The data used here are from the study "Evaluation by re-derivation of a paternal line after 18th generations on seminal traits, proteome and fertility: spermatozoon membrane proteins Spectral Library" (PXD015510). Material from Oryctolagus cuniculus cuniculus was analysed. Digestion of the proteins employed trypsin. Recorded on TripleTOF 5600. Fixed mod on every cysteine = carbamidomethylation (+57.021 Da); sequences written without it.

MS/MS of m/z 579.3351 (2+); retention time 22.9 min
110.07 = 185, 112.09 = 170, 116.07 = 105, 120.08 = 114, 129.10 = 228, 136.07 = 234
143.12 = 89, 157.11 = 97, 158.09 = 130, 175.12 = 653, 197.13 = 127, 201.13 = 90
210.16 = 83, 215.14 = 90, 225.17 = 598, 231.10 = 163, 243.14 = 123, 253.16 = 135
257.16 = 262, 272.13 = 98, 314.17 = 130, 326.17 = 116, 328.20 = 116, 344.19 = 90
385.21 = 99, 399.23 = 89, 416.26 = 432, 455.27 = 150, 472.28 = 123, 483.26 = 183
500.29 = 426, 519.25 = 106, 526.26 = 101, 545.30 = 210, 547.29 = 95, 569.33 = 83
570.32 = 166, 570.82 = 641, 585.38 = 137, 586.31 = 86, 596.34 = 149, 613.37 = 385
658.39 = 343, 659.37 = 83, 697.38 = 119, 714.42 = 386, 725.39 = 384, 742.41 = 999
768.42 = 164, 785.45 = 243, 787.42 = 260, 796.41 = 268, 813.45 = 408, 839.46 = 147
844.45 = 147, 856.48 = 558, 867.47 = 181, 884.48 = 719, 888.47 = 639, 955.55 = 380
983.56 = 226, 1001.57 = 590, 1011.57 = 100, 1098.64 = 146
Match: RLTELEAAVR - 0.99
Modifications: none; Formula: C49H88N16O16; Calculated monoisotopic mass: 1156.6564 Da; Organism: Oryctolagus cuniculus; Measured neutral mass: 1156.656 Da
Assignments:
110.07 = 185 [?], 112.09 = 170 [immonium R-17], 116.07 = 105 [?], 120.08 = 114 [?], 129.10 = 228 [?], 136.07 = 234 [?]
143.12 = 89 [?], 157.11 = 97 [y1-18], 158.09 = 130 [y1-17], 175.12 = 653 [y1], 197.13 = 127 [internal LT-18], 201.13 = 90 [?]
210.16 = 83 [?], 215.14 = 90 [internal LT], 225.17 = 598 [?], 231.10 = 163 [?], 243.14 = 123 [internal EL], 253.16 = 135 [b2-17]
257.16 = 262 [y2-17], 272.13 = 98 [internal EAA], 314.17 = 130 [internal LEA], 326.17 = 116 [?], 328.20 = 116 [y3-17], 344.19 = 90 [?]
385.21 = 99 [y7-18^2+], 399.23 = 89 [y4-17], 416.26 = 432 [y4], 455.27 = 150 [?], 472.28 = 123 [?], 483.26 = 183 [b4-17]
500.29 = 426 [b4], 519.25 = 106 [?], 526.26 = 101 [?], 545.30 = 210 [y5], 547.29 = 95 [?], 569.33 = 83 [?]
570.32 = 166 [parent-18^2+], 570.82 = 641 [parent-17^2+], 585.38 = 137 [?], 586.31 = 86 [?], 596.34 = 149 [b5-17], 613.37 = 385 [b5]
658.39 = 343 [y6], 659.37 = 83 [?], 697.38 = 119 [?], 714.42 = 386 [?], 725.39 = 384 [b6-17], 742.41 = 999 [b6]
768.42 = 164 [?], 785.45 = 243 [a7], 787.42 = 260 [y7], 796.41 = 268 [b7-17], 813.45 = 408 [b7], 839.46 = 147 [?]
844.45 = 147 [?], 856.48 = 558 [a8], 867.47 = 181 [b8-17], 884.48 = 719 [b8], 888.47 = 639 [y8], 955.55 = 380 [a9]
983.56 = 226 [b9], 1001.57 = 590 [y9], 1011.57 = 100 [?], 1098.64 = 146 [?]